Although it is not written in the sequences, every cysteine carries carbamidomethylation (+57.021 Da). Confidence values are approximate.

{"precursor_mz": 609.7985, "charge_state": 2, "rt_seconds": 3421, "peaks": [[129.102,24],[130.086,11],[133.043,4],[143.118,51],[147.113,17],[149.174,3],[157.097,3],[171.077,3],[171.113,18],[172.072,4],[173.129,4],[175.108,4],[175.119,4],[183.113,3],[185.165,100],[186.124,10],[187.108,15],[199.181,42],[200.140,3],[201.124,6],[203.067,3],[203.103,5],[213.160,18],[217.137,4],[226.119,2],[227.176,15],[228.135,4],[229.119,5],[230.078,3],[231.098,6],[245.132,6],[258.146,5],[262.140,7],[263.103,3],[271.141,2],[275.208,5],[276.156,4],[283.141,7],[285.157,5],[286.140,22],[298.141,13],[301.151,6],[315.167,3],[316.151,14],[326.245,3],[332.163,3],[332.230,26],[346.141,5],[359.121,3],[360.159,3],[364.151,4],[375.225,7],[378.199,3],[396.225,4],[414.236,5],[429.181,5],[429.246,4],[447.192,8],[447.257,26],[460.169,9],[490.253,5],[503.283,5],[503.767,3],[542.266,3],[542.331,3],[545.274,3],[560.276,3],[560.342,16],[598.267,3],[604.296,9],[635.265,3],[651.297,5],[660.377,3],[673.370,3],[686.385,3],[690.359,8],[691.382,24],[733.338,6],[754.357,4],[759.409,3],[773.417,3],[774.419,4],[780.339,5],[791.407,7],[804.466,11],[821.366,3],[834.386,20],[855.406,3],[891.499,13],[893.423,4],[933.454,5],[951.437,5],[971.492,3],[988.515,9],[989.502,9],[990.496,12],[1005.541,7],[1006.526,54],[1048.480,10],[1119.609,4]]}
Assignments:
147.113: y1 +K
262.140: y2 +D
375.225: y3 +L
490.253: y4 +D
604.296: y5 +N
733.338: y6 +E
834.386: y7 +T
933.454: y8 +V
1048.480: y9 +D
171.113: b2 +GI
286.140: b3 +D
129.102: y1-H2O
130.086: y1-NH3
143.118: a2
258.146: a3
298.141: int DVT-H2O
316.151: int DVT
359.121: int END
460.169: int TEND
Leading candidate: GIDVTENDLDK
Posterior probability: 99%
PTMs: none; Formula: C50H83N13O22; Theoretical neutral mass: 1217.5776 Da; Share of listed intensity explained: 28%; Observed mass: 1217.582 Da; Residues whose order the peaks leave open: G1-I2

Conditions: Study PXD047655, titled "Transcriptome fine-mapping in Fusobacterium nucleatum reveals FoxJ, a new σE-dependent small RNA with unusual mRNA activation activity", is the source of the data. The sample derives from Fusobacterium nucleatum subsp. nucleatum ATCC 23726. Sample conditions: strain: ATCC 23726; material: cells; genome: NZ_CP028109.1. The enzyme used for digestion was trypsin. Data were collected with HCD fragmentation on Orbitrap Fusion.